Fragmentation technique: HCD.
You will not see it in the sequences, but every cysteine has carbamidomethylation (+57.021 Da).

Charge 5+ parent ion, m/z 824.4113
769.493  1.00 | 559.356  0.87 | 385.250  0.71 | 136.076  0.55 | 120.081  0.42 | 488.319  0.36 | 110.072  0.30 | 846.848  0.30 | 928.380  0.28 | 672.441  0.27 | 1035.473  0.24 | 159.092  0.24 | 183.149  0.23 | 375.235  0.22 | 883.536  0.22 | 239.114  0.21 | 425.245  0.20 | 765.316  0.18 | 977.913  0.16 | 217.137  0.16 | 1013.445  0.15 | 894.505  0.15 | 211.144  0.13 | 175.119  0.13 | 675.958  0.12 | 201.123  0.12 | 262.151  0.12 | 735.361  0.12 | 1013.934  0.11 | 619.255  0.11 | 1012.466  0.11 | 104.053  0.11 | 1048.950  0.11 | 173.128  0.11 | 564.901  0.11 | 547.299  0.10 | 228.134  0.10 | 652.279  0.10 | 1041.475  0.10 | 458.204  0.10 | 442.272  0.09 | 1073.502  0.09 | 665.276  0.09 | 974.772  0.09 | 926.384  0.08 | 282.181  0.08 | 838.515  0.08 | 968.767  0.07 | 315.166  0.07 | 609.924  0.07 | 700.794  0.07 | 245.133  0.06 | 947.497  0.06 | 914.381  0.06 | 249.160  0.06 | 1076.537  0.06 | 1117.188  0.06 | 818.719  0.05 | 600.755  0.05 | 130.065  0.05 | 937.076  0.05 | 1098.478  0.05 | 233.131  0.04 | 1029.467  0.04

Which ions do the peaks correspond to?
* 175.119 = y1
* 262.151 = y2
* 375.235 = y3
* 488.319 = y4
* 559.356 = y5
* 672.441 = y6
* 769.493 = y7
* 385.250 = y7++
* 883.536 = y8
* 442.272 = y8++
* 239.114 = b2
* 926.384 = b9
* 600.755 = b11++
* 665.276 = b12++
* 700.794 = b13++
* 765.316 = b14++
* 846.848 = b15++
* 564.901 = b15+++
* 928.380 = b16++
* 619.255 = b16+++
* 977.913 = b17++
* 652.279 = b17+++
* 675.958 = b18+++
* 1048.950 = b19++
* 1098.478 = b20++
* 937.076 = b25+++
* 974.772 = b26+++
* 1012.466 = b27+++
* 1041.475 = b28+++
* 1117.188 = b30+++
* 173.128 = int SI-CO
* 183.149 = int PL-CO
* 201.123 = int SI
* 211.144 = int PL
* 228.134 = int LN
* 282.181 = int PLA
* 315.166 = int SLN
* 110.072 = imm. H
* 136.076 = imm. Y

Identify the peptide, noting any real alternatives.
#1 HTGEESVADHHEAEYYVAAVYEHPSILSLNPLALISR	confident

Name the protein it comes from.
Biotinidase (BTD, P43251), residues 43 to 79.